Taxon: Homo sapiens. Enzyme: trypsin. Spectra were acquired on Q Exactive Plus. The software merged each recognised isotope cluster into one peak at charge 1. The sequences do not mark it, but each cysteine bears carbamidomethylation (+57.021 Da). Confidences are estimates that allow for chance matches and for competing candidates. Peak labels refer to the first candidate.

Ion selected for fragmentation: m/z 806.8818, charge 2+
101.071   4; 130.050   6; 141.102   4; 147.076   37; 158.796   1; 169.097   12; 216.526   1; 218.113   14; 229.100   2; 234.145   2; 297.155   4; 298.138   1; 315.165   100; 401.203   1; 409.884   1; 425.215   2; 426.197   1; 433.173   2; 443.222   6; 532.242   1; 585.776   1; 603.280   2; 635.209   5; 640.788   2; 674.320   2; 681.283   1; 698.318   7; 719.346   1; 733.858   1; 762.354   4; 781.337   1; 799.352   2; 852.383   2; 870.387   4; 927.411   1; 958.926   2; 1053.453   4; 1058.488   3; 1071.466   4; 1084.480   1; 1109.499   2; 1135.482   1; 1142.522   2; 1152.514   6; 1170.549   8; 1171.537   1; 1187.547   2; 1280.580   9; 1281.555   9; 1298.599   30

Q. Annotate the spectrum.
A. {"y1": 147.076, "y2": 218.113, "y3": 315.165, "y4": 443.222, "b7": 698.318, "b8": 799.352, "b9": 870.387, "b10": 927.411, "b12": 1071.466, "b13": 1170.549, "b14": 1298.599, "y1-NH3": 130.050, "y3-H2O": 297.155, "y3-NH3": 298.138, "y4-H2O": 425.215, "y4-NH3": 426.197, "b7-NH3": 681.283, "b8-H2O": 781.337, "b9-H2O": 852.383, "b12-H2O": 1053.453, "b13-H2O": 1152.514, "b14-H2O": 1280.580, "b14-NH3": 1281.555, "int(PA-CO)": 141.102, "int(PA)": 169.097, "imm. Q": 101.071}

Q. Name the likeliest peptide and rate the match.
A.
  TPQENGATAGSGVQPAQ - 99%

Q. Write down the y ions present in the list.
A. y1, y2, y3 and y4.